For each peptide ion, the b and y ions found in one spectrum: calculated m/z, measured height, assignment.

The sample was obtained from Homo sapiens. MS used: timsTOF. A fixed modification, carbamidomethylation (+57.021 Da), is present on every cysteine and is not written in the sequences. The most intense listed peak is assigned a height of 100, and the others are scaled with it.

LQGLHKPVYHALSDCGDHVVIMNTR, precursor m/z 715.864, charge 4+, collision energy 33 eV
299.171; 62.7 b3
485.269; 45.1 y8 2+
521.250; 30.6 y4
587.330; 70.0 b10 2+
622.849; 63.7 b11 2+
634.334; 46.6 y5
651.308; 47.7 y11 2+
677.409; 29.0 b6
679.391; 35.2 b12 2+
708.822; 54.4 y12 2+
733.403; 95.8 y6
752.338; 60.6 y13 2+
780.420; 50.8 b14 2+
808.880; 37.3 y14 2+
832.471; 34.7 y7
844.398; 23.3 y15 2+
912.928; 38.9 y16 2+
946.460; 100.0 b17 2+
969.530; 37.8 y8
1014.989; 33.2 b18 2+
1036.594; 9.8 b9
1092.520; 32.1 y19 2+
1141.578; 15.0 y10

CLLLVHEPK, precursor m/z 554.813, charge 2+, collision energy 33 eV
244.166; 61.7 y2
373.208; 39.7 y3
387.206; 54.6 b3
500.290; 36.9 b4
510.267; 41.1 y4
599.359; 52.5 b5
609.336; 65.2 y5
722.420; 85.8 y6
835.504; 100.0 y7
865.460; 48.2 b7
948.588; 20.6 y8

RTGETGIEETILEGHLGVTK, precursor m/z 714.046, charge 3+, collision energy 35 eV
248.160; 42.6 y2
347.229; 45.1 y3
358.190; 61.5 b7 2+
404.250; 96.7 y4
422.712; 66.4 b8 2+
444.220; 91.8 b4
537.757; 68.8 b10 2+
584.340; 100.0 y11 2+
602.289; 59.8 b6
648.862; 91.0 y12 2+
654.393; 65.6 y6
711.415; 82.8 y7
715.362; 16.4 b13 2+
715.373; 77.9 b7
812.402; 49.2 b15 2+
840.457; 98.3 y8
844.416; 71.3 b8
868.944; 40.2 b16 2+
897.455; 53.3 b17 2+
946.989; 50.8 b18 2+
953.541; 9.8 y9
973.458; 63.1 b9
1066.625; 48.4 y10
1074.506; 9.0 b10
1167.673; 27.9 y11
1187.590; 23.8 b11
1296.716; 49.2 y12
1300.674; 50.0 b12
1486.738; 32.0 b14

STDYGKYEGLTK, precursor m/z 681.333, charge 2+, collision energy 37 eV
304.114; 69.8 b3
418.266; 79.8 y4
467.177; 36.4 b4
524.199; 32.6 b5
547.309; 100.0 y5
710.372; 15.5 y6
815.357; 16.3 b7
838.467; 74.4 y7
895.488; 45.0 y8
944.400; 44.2 b8
1001.421; 29.5 b9
1058.552; 31.0 y9

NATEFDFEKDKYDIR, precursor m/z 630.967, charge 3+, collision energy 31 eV
288.203; 73.9 y2
469.259; 76.8 y7 2+
664.828; 68.3 y10 2+
678.273; 40.1 b6
694.388; 47.9 y5
738.362; 40.8 y11 2+
802.883; 67.6 y12 2+
809.415; 57.0 y6
853.407; 100.0 y13 2+
888.926; 45.1 y14 2+
937.510; 7.0 y7
1066.553; 23.9 y8
1213.621; 29.6 y9

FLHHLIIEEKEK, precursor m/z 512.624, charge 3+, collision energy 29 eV
388.213; 44.8 y6 2+
398.219; 36.0 b3
404.250; 35.5 y3
533.293; 35.5 y4
535.278; 40.6 b4
569.827; 61.7 y9 2+
638.356; 92.5 y10 2+
648.362; 37.4 b5
662.336; 31.8 y5
695.380; 100.0 b11 2+
761.446; 14.5 b6
775.420; 48.1 y6
888.504; 21.5 y7

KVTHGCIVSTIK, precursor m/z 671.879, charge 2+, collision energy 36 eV
329.218; 70.8 b3
361.245; 76.7 y3
523.299; 76.7 b5
547.345; 37.9 y5
660.429; 47.6 y6
683.329; 54.3 b6
796.413; 85.4 b7
820.460; 39.8 y7
877.481; 100.0 y8
895.482; 54.3 b8
982.514; 18.4 b9
1083.562; 60.2 b10
1115.588; 8.7 y10
1196.646; 23.3 b11

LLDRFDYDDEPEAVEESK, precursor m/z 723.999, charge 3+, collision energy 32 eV
444.719; 51.8 y8 2+
492.230; 35.8 y4
577.262; 73.7 b9 2+
641.783; 58.4 b10 2+
662.336; 51.1 y6
760.399; 56.2 b6
791.378; 100.0 y7
888.431; 56.9 y8
1038.489; 37.2 b8
1132.500; 25.5 y10
1153.516; 60.6 b9
1282.559; 48.2 b10

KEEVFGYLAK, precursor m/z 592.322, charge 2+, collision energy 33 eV
218.150; 76.0 y2
258.145; 51.0 b2
331.234; 92.0 y3
387.187; 100.0 b3
486.256; 67.0 b4
494.297; 65.0 y4
551.319; 76.0 y5
633.324; 20.0 b5
690.346; 51.0 b6
698.387; 22.0 y6
797.456; 26.0 y7
853.409; 62.0 b7
926.498; 41.0 y8
966.493; 57.0 b8
1037.530; 78.0 b9
1055.541; 56.0 y9

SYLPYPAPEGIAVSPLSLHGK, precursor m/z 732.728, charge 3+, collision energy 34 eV
251.103; 53.7 b2
341.193; 84.6 y3
364.187; 100.0 b3
419.743; 64.4 y8 2+
541.309; 38.8 y5
624.303; 39.9 b5
654.370; 24.5 y13 2+
702.896; 35.6 y14 2+
721.356; 30.9 b6
751.446; 28.7 y7
786.941; 42.6 y16 2+
838.478; 27.1 y8
868.473; 44.1 y17 2+
916.999; 41.0 y18 2+
937.547; 30.9 y9
973.541; 60.6 y19 2+
1008.584; 42.0 y10
1178.689; 36.7 y12

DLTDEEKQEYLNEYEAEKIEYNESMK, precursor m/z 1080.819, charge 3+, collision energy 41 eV
365.185; 55.0 y3
494.228; 49.5 y4
574.235; 20.2 b5
608.271; 60.5 y5
735.843; 100.0 y12 2+
817.374; 68.8 y13 2+
900.377; 43.1 y7
938.917; 46.8 y15 2+
1013.461; 53.2 y8
1088.474; 46.8 b9
1341.635; 46.8 y11